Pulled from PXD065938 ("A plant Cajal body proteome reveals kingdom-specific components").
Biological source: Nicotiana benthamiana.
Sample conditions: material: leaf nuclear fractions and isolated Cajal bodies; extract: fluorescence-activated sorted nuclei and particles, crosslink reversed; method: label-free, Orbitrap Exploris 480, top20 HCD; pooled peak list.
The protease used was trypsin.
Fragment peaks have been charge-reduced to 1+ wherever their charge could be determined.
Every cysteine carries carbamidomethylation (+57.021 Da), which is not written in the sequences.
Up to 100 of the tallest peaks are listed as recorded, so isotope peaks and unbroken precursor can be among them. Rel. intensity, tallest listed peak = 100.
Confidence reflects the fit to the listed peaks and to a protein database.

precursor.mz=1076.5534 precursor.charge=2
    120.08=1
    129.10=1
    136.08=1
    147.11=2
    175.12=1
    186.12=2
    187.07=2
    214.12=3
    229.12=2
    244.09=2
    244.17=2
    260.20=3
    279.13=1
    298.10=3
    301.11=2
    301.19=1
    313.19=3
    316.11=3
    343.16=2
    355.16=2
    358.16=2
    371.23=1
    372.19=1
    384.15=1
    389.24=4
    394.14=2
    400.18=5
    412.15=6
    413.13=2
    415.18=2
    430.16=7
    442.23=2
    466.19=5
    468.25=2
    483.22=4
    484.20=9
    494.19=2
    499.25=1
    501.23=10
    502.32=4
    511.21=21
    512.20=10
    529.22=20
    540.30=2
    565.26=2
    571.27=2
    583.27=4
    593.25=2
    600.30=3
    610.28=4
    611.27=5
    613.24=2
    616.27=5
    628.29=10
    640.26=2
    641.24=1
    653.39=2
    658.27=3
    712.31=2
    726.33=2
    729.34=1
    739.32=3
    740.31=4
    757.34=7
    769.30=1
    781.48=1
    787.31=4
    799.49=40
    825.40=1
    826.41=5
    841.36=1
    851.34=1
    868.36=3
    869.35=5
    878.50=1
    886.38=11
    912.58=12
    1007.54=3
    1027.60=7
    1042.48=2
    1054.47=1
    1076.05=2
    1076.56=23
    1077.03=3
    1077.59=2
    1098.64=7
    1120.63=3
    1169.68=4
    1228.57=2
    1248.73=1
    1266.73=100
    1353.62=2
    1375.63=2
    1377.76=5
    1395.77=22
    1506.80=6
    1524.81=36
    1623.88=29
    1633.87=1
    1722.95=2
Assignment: EGENVVEEPAADIPSLLELK (prob. 99%)
Calculated monoisotopic mass: 2151.0947 Da; Error: -1.1 ppm; Backbone bonds with an ion: 16 of 19; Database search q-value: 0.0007; Observed mass: 2151.092 Da
Fragment ions: 129.10 y1-H2O, 147.11 y1, 186.12 int. NV-CO, 187.07 b2, 214.12 int. NV, 229.12 int. VE, 244.09 int. EN, 260.20 y2, 298.10 b3-H2O, 301.11 int. GEN, 313.19 int. NVV, 316.11 b3, 343.16 int. ENV, 355.16 int. PAAD, 358.16 int. VEE, 371.23 y3-H2O, 389.24 y3, 400.18 int. GENV, 412.15 b4-H2O, 413.13 b4-NH3, 430.16 b4, 442.23 int. ENVV, 468.25 int. PAADI, 501.23 a5, 502.32 y4, 511.21 b5-H2O, 512.20 b5-NH3, 529.22 b5, 540.30 int. PSLLE, 600.30 a6, 610.28 b6-H2O, 611.27 b6-NH3, 628.29 b6, 653.39 int. PSLLEL, 729.34 a7, 739.32 b7-H2O, 740.31 b7-NH3, 757.34 b7, 781.48 y7-H2O, 799.49 y7, 868.36 b8-H2O, 869.35 b8-NH3, 886.38 b8, 912.58 y8, 1027.60 y9, 1054.47 b10, 1076.56 p 2+, 1098.64 y10, 1169.68 y11, 1248.73 y12-H2O, 1266.73 y12, 1353.62 b13, 1377.76 y13-H2O, 1395.77 y13, 1506.80 y14-H2O, 1524.81 y14, 1623.88 y15, 1722.95 y16